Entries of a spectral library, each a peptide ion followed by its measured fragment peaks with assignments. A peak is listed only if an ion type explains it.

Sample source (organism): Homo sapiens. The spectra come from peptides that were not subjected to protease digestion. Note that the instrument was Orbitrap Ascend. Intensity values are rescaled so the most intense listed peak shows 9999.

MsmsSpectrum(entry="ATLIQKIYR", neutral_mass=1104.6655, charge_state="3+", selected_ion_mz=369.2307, peak_list=[
    (145.10, 905, "a(2)"),
    (175.12, 1510, "y(1)"),
    (187.14, 3542, "TL-CO internal"),
    (215.14, 1103, "TL internal"),
    (338.18, 2522, "y(2)"),
    (451.27, 2929, "y(3)"),
    (517.82, 733, "y(8)^2"),
    (579.36, 6323, "y(4)"),
    (690.39, 4228, "y(5)-NH3"),
    (707.42, 9999, "y(5)"),
    (820.51, 7353, "y(6)"),
    (933.59, 1908, "y(7)")
])
Confidence: 99%

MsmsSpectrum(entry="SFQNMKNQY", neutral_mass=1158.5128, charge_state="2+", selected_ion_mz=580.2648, peak_list=[
    (120.08, 2588, "F immonium"),
    (136.08, 5323, "Y immonium"),
    (182.08, 1421, "y(1)"),
    (207.11, 9999, "a(2)"),
    (235.11, 1269, "b(2)"),
    (293.11, 1067, "y(2)-NH3"),
    (552.28, 1154, "y(4)"),
    (683.32, 1534, "y(5)"),
    (797.36, 3083, "y(6)"),
    (850.39, 1757, "b(7)"),
    (908.40, 4464, "y(7)-NH3"),
    (925.42, 1534, "y(7)")
])
Confidence: 99%

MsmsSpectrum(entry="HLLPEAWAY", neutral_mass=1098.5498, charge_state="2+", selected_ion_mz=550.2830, peak_list=[
    (136.08, 3715, "Y immonium"),
    (159.09, 7216, "W immonium"),
    (182.08, 5995, "y(1)"),
    (223.16, 718, "a(2)"),
    (251.15, 1950, "b(2)"),
    (253.12, 3130, "y(2)"),
    (258.12, 826, "AW internal"),
    (346.22, 2063, "b(3)-H2O"),
    (364.23, 2151, "b(3)"),
    (424.23, 710, "b(7)^2"),
    (590.33, 1894, "b(5)"),
    (633.37, 939, "a(6)"),
    (643.35, 664, "b(6)-H2O"),
    (661.37, 9999, "b(6)"),
    (819.45, 2279, "a(7)"),
    (847.45, 5707, "b(7)"),
    (918.48, 3952, "b(8)")
])
Confidence: 99%

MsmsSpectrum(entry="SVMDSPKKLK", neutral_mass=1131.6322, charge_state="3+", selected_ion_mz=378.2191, peak_list=[
    (129.10, 3974, "y(1)-H2O"),
    (130.09, 1378, "y(1)-NH3"),
    (147.11, 1171, "y(1)"),
    (159.11, 9999, "a(2)"),
    (187.11, 536, "b(2)"),
    (219.08, 489, "MD-CO internal"),
    (226.15, 1155, "PK internal"),
    (247.08, 1443, "MD internal"),
    (341.73, 1282, "y(6)-H2O^2"),
    (388.29, 620, "y(3)"),
    (408.25, 846, "y(7)^2"),
    (613.44, 1033, "y(5)"),
    (700.47, 3596, "y(6)"),
    (815.50, 3247, "y(7)"),
    (928.53, 2505, "y(8)-H2O"),
    (946.54, 5351, "y(8)")
])
Confidence: 99%

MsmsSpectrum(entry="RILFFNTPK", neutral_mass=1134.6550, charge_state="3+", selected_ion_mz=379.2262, peak_list=[
    (120.08, 9999, "F immonium"),
    (129.10, 842, "y(1)-H2O"),
    (147.11, 385, "y(1)"),
    (226.16, 618, "y(2)-H2O"),
    (242.20, 1250, "a(2)"),
    (244.17, 3720, "y(2)"),
    (270.19, 2189, "b(2)"),
    (345.21, 709, "y(3)"),
    (355.28, 2334, "a(3)"),
    (383.28, 5004, "b(3)"),
    (441.25, 848, "y(4)-H2O"),
    (442.23, 473, "y(4)-NH3"),
    (459.26, 1576, "y(4)"),
    (502.35, 3040, "a(4)"),
    (530.35, 3673, "b(4)"),
    (589.30, 386, "y(5)-NH3"),
    (606.33, 2430, "y(5)"),
    (753.39, 543, "y(6)")
])
Confidence: 99%